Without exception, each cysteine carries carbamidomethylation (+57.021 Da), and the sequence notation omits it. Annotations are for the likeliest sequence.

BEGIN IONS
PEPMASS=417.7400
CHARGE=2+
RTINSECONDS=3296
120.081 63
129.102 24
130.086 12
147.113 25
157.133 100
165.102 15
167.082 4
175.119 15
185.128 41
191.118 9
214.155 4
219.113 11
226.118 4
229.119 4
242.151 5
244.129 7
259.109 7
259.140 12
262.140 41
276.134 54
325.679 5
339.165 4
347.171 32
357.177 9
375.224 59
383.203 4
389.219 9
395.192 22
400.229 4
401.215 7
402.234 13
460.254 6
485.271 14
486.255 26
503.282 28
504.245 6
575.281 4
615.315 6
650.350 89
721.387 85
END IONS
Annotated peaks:
120.081: imm. F
129.102: y1-H2O
130.086: y1-NH3
147.113: y1
157.133: a2
185.128: b2
191.118: internal-AF-CO
214.155: internal-QL-CO
219.113: internal-AF
229.119: internal-LD
242.151: internal-QL
244.129: y2-H2O
262.140: y2
276.134: internal-FQ
325.679: y5^2
347.171: internal-AFQ
357.177: internal-QLD
375.224: y3
389.219: internal-FQL
460.254: b4
485.271: y4-H2O
486.255: y4-NH3
503.282: y4
504.245: internal-FQLD
650.350: y5
721.387: y6
Plausible peptides: {"LAFQLDK": "99%"}
PTMs: none; Theoretical neutral mass: 833.4647 Da; Precursor mass error: +0.9 ppm; Bond coverage: 6 of 6; Protein match: Phosphoribosylformylglycinamidine cyclo-ligase (purM, A0A857DHK3); Neutral mass: 833.465 Da

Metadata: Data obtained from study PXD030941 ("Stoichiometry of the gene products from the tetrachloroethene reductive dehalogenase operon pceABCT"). The sample is from Dehalobacter restrictus. The sample was digested using trypsin. Acquisition details: instrument Orbitrap Exploris 480, fragmentation HCD.